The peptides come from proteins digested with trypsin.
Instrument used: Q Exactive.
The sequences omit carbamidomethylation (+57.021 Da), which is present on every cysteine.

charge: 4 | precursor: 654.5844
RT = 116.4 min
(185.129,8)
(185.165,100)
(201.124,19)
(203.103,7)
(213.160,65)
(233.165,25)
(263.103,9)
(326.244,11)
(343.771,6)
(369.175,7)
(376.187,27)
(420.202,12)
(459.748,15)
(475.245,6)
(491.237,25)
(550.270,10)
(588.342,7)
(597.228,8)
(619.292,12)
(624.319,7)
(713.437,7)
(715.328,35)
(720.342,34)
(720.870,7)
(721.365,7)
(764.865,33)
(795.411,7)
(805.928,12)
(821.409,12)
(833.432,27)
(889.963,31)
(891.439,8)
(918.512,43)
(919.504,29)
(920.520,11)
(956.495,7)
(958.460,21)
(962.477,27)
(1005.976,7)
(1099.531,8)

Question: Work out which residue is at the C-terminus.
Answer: That is arginine (R).

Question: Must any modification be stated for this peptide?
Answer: No, there is none to report.

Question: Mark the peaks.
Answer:
420.202 y3
491.237 y4
619.292 y5
720.342 y6
833.432 y7
962.477 y8
1099.531 y9
550.270 y9^2
715.328 y12^2
764.865 y13^2
821.409 y14^2
213.160 b2
326.244 b3
588.342 b5
891.439 y16-18^2
1005.976 y18-17^2
956.495 b9-18
185.165 a2
263.103 FD internal
376.187 IFD internal

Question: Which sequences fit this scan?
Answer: LVIFDIDGTLVDSQHEITQAMNR
Confidence: 99%

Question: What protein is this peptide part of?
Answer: HAD-superfamily hydrolase, subfamily IA, variant 3 (Pden_0791, A1B059), residues 3 to 25.